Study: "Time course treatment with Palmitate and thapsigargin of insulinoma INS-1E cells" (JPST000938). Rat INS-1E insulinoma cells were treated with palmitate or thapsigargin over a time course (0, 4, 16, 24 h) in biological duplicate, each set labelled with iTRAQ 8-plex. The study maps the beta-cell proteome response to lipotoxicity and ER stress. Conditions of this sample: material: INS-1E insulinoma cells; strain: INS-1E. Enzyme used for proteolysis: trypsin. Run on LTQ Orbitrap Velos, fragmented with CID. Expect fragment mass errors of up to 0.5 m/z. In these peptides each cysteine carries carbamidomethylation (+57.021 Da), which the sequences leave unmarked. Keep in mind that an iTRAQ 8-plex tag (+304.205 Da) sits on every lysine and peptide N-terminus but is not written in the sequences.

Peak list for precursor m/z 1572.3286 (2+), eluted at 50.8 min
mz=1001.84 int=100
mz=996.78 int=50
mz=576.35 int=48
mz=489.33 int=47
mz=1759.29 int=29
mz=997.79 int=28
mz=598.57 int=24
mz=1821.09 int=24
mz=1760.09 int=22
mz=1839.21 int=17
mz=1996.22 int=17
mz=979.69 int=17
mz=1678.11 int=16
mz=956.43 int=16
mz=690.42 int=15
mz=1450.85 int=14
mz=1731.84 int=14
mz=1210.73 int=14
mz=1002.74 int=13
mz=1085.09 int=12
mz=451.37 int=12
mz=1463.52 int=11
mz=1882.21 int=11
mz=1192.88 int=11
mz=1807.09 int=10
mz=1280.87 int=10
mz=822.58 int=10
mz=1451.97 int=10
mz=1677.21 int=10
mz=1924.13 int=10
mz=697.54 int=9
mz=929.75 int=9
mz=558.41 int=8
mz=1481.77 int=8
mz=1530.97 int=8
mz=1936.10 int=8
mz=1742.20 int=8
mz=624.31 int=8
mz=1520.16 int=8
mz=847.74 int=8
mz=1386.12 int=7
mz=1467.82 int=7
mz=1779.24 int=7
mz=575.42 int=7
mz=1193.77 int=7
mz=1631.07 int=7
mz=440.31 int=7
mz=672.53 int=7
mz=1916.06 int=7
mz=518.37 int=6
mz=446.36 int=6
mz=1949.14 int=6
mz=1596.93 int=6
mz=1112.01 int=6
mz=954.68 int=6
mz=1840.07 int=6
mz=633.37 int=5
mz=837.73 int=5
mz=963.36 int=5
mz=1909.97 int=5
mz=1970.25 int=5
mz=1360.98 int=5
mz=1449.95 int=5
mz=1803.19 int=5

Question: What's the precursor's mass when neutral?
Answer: 3142.643 Da, calculated as (m/z − 1.00728) × 2.

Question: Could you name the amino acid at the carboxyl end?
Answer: Lysine [K].

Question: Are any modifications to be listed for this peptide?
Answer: No.

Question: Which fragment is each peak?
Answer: 451.37: y1; 598.57: y2; 996.78: y5; 1210.73: y7; 1467.82: y9; 489.33: b2; 576.35: b3; 633.37: b4; 690.42: b5; 1001.84: b8; 822.58: y4-H2O; 979.69: y5-NH3; 1192.88: y7-H2O; 1449.95: y9-H2O; 1450.85: y9-NH3; 558.41: b3-H2O; 672.53: b5-H2O; 1530.97: b13-H2O; 1916.06: b16-H2O; 997.79: y5 isotope; 1002.74: b8 isotope; 1451.97: y9-NH3 isotope

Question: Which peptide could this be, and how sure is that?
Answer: LASGGPVDTGPEYQQEVDRELFK [99%]

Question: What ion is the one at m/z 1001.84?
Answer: The signal at m/z 1001.84 is annotated b8: the first 8 residues (LASGGPVD), charge 1+.